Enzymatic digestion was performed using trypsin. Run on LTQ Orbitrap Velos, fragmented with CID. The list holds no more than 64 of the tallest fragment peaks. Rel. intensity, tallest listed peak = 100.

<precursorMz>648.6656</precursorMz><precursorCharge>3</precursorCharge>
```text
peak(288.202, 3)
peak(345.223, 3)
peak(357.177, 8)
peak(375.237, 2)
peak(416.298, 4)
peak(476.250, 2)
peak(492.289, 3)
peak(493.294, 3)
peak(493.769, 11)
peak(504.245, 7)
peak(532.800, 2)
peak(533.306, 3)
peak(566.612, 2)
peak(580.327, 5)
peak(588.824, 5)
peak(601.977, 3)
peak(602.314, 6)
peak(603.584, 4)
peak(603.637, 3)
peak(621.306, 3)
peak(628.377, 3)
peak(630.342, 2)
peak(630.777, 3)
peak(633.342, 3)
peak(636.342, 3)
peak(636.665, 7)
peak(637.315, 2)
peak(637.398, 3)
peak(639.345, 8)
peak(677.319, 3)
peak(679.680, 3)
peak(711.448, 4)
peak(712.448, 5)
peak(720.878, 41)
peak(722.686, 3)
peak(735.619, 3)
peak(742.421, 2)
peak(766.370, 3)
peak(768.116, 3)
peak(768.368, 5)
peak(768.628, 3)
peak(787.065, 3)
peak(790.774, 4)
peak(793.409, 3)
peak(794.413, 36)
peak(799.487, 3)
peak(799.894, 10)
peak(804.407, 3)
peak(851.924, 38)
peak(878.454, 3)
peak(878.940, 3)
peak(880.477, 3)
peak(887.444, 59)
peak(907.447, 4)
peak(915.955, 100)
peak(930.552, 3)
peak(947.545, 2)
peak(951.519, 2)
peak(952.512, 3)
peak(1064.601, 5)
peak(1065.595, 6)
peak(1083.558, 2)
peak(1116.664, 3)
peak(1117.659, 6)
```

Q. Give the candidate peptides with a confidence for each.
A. IGADFYTSVQTMVDRLK (very high, 99%)

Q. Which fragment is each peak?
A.
- y(16)(2+), 915.955
- y(15)(2+), 887.444
- y(12)(2+), 720.878
- y(14)(2+), 851.924
- y(13)(2+), 794.413
- y(11)(2+), 639.345
- b(4), 357.177
- b(5), 504.245
- y(10)(2+), 588.824
- y(3), 416.298
- y(16)-NH3(2+), 907.447
- y(15)-NH3(2+), 878.940
- a(5), 476.250
- y(11)-H2O(2+), 630.342

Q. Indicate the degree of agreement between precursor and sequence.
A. A theoretical m/z of 648.6680 puts the error at -3.7 ppm.

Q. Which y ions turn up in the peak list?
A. y3, y10, y11, y12, y13, y14, y15 and y16.

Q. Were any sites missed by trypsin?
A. 1 (after R15).

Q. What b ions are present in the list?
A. b4 and b5.